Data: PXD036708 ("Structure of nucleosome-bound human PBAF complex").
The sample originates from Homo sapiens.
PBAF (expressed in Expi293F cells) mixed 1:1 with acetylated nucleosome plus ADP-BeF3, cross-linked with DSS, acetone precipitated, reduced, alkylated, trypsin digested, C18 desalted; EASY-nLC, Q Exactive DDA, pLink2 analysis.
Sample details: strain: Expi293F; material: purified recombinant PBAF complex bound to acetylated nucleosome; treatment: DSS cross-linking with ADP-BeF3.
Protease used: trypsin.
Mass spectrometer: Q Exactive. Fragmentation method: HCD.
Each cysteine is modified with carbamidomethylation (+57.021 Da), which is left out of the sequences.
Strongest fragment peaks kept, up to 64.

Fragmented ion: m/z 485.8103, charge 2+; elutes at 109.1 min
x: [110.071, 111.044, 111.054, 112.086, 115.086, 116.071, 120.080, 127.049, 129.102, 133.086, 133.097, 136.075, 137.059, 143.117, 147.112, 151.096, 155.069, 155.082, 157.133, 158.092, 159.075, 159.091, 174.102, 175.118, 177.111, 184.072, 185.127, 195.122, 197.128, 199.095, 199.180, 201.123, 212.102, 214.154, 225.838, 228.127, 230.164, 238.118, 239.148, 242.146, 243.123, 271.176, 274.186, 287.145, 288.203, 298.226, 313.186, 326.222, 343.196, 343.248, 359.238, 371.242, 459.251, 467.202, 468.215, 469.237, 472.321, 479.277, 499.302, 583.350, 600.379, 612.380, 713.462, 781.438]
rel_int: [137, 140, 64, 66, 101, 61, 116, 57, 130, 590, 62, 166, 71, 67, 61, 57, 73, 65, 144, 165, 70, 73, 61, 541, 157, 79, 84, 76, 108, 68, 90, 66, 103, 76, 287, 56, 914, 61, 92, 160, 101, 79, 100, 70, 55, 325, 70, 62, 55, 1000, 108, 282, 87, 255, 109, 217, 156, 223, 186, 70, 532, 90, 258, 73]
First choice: LQRTLAIR (80%); alternatively WKALIAIR (5%)
More than one sequence is compatible with the scan.
Measured neutral mass: 969.606 Da
Peaks accounted for, taking the likeliest candidate:
ion	m/z
R-NH3 immonium	112.086
y1-NH3	158.092
y1	175.118
a2	214.154
b2	242.146
y2-NH3	271.176
y2	288.203
y3	359.238
y4	472.321
b4	499.302
b5	612.380